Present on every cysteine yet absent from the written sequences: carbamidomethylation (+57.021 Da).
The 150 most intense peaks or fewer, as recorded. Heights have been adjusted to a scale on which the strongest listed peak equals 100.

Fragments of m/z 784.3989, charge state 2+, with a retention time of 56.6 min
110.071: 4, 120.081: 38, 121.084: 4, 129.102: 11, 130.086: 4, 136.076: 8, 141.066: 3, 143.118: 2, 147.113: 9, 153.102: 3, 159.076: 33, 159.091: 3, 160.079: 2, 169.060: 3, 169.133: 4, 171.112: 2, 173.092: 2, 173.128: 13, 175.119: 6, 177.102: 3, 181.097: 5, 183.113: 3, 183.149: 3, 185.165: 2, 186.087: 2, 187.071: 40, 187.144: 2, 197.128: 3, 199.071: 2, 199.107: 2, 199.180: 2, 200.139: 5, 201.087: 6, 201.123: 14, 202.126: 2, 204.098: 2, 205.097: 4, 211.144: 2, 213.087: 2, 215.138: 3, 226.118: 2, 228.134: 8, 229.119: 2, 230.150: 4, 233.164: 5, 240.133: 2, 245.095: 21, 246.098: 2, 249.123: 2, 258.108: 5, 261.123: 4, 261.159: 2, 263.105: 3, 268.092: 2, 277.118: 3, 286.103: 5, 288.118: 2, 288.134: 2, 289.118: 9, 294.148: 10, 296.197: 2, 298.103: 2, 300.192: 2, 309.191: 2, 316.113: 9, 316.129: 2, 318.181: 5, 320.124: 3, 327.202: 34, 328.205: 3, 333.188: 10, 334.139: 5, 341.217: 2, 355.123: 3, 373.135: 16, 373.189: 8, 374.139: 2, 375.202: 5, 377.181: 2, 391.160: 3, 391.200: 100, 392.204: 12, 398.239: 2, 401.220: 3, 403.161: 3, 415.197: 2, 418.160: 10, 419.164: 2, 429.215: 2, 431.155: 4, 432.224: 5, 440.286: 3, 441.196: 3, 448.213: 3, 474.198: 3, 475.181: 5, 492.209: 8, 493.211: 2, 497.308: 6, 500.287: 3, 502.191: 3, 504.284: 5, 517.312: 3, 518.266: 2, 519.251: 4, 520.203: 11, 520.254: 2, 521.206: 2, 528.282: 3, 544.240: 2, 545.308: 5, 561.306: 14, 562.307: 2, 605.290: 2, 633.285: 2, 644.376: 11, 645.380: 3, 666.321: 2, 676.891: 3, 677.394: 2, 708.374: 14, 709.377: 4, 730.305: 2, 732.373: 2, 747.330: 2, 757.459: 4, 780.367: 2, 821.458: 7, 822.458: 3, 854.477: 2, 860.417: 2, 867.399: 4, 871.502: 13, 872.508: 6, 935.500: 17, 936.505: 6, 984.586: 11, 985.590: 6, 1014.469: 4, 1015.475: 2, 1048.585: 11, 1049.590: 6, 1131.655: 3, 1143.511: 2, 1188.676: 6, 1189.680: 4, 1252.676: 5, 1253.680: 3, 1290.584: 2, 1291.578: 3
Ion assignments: 147.113 (y1), 294.148 (y2), 391.200 (y3), 504.284 (y4), 561.306 (y5), 708.374 (y6), 821.458 (y7), 935.500 (y8), 1048.585 (y9), 1252.676 (y11), 187.071 (b2), 316.113 (b3), 373.135 (b4), 520.203 (b5), 633.285 (b6), 747.330 (b7), 860.417 (b8), 129.102 (y1-18), 130.086 (y1-17), 230.150 (y2-64), 277.118 (y2-17), 327.202 (y3-64), 373.189 (y3-18), 440.286 (y4-64), 497.308 (y5-64), 644.376 (y6-64), 757.459 (y7-64), 871.502 (y8-64), 984.586 (y9-64), 1131.655 (y10-64), 1188.676 (y11-64), 169.060 (b2-18), 298.103 (b3-18), 355.123 (b4-18), 502.191 (b5-18), 730.305 (b7-17), 159.076 (a2), 288.118 (a3), 492.209 (a5), 605.290 (a6), 143.118 (internal GL-28), 171.112 (internal GL), 173.092 (internal AE-28), 177.102 (internal GF-28), 183.149 (internal LP-28), 200.139 (internal IN-28), 201.087 (internal AE), 205.097 (internal GF), 211.144 (internal LP), 228.134 (internal IN), 233.164 (internal FI-28), 245.095 (internal PM[+15.9949]), 258.108 (internal AEG), 261.159 (internal FI), 316.129 (internal EGF-18), 318.181 (internal GFI), 334.139 (internal EGF), 341.217 (internal INL), 375.202 (internal FIN), 415.197 (internal GLPM[+15.9949]), 432.224 (internal GFIN), 120.081 (imm(F)), 121.084 (imm(F) iso1), 160.079 (a2 iso1), 246.098 (internal PM[+15.9949] iso1), 328.205 (y3-64 iso1), 374.139 (b4 iso1), 392.204 (y3 iso1), 493.211 (a5 iso1), 521.206 (b5 iso1), 562.307 (y5 iso1), 645.380 (y6-64 iso1), 709.377 (y6 iso1), 822.458 (y7 iso1), 872.508 (y8-64 iso1), 936.505 (y8 iso1), 985.590 (y9-64 iso1), 1049.590 (y9 iso1), 1189.680 (y11-64 iso1), 1253.680 (y11 iso1)
Candidates: {"DAEGFINLFGLPM[+15.9949]K": 0.99}
Formula: C72H110N16O21S
Error: +5.1 ppm
Share of listed intensity explained: 73%
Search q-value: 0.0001
Precursor neutral mass: 1566.783 Da

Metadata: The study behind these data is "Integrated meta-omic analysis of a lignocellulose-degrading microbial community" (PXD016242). Experimental condition: organism: SEM1b microbial consortium (Ruminiclostridium thermocellum, Coprothermobacter proteolyticus, Methanothermobacter thermautotrophicus and others); material: cells from culture; medium: spruce cellulose medium; time: 13 h. Protease: trypsin. Spectra were recorded on Q Exactive using HCD fragmentation.